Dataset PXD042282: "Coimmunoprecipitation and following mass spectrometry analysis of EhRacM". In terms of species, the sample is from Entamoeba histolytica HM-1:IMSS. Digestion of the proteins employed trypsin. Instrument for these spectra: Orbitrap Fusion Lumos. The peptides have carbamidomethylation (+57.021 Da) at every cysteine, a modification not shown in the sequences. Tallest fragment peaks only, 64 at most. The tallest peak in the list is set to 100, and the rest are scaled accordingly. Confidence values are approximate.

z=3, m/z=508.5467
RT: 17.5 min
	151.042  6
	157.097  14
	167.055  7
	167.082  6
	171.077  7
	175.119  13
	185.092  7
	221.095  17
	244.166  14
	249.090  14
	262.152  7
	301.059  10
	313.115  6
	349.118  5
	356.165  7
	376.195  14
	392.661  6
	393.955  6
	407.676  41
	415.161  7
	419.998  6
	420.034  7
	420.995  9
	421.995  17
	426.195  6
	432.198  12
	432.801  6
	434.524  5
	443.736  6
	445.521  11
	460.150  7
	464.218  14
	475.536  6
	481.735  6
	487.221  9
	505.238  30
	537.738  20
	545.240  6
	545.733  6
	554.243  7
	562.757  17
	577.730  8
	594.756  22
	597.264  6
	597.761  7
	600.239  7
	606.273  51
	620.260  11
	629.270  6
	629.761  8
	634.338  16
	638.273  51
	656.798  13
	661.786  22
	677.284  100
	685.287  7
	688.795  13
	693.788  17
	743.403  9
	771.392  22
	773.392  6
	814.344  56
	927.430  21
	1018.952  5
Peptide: M(+15.99)TSNM(+15.99)LHGDENSR
Confidence: 0.99
Alternative assignments: n/a
PTMs: oxidation on M1 and oxidation on M5; Error: +2.8 ppm; Share of listed intensity explained: 61%; Backbone bonds with an ion: 12 of 12; Organism: Entamoeba histolytica; Neutral mass: 1522.618 Da; Residues whose order the peaks leave open: none
Fragment assignments: {"y1": 175.119, "b2-CH4SO": 185.092, "a2": 221.095, "b2": 249.090, "y2": 262.152, "int SNM(+15.99)": 349.118, "y3": 376.195, "y7²⁺": 407.676, "y8²⁺": 464.218, "y4-H2O": 487.221, "y4": 505.238, "y9²⁺": 537.738, "y10-CH4SO²⁺": 562.757, "y10²⁺": 594.756, "y11-CH4SO²⁺": 606.273, "y5": 620.260, "y11-H2O²⁺": 629.270, "y11-NH3²⁺": 629.761, "y11²⁺": 638.273, "y12-CH4SO²⁺": 656.798, "y6": 677.284, "y12²⁺": 688.795, "y7": 814.344, "y8": 927.430}